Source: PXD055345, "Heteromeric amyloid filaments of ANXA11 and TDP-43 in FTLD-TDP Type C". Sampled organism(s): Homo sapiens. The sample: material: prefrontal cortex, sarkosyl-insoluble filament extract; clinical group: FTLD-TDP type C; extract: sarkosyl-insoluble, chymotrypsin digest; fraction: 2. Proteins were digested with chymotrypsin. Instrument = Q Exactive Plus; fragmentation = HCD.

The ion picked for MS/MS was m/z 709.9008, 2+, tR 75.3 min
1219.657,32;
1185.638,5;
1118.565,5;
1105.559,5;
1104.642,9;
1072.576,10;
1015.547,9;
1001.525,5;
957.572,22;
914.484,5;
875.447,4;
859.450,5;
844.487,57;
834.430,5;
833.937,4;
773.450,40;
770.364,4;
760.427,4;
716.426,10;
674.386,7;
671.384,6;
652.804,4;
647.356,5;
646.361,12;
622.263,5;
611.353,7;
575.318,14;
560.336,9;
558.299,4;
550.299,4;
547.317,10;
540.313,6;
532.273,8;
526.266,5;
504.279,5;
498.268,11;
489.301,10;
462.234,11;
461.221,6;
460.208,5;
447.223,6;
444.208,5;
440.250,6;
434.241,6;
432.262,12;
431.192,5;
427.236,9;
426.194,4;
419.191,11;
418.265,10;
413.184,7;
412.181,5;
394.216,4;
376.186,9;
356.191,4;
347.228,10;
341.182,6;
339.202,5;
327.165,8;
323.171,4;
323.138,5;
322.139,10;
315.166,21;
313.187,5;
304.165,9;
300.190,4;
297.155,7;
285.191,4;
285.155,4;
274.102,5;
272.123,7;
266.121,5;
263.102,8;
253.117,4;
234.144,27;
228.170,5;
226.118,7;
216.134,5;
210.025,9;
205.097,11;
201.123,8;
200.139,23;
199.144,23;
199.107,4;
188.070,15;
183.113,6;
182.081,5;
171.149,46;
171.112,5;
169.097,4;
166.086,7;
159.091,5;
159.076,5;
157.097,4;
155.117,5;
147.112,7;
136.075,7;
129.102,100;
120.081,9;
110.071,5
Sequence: AKDFLAGGVAAAISK (confident)
Mods: none
Molecular formula: C64H107N17O19
Monoisotopic mass: 1417.7929 Da
Source protein: ADP/ATP translocase 2 (SLC25A5, P05141)
Residues: 9-23
Organism: Homo sapiens
Residues whose order the peaks leave open: G8-V9
Peak labels: 120.081 imm. F, 129.102 y1-H2O, 147.112 y1, 183.113 b2-NH3, 200.139 b2, 216.134 y2-H2O, 234.144 y2, 285.155 internal-AGGV, 297.155 b3-H2O, 313.187 internal-VAAA, 315.166 b3, 347.228 y3, 376.186 internal-DFL, 418.265 y4, 434.241 a4, 447.223 internal-DFLA, 462.234 b4, 489.301 y5, 504.279 internal-KDFL, 560.336 y6, 575.318 b5, 646.361 b6, 674.386 y14++, 716.426 y8, 773.450 y9, 844.487 y10, 957.572 y11, 1072.576 b12, 1104.642 y12, 1219.657 y13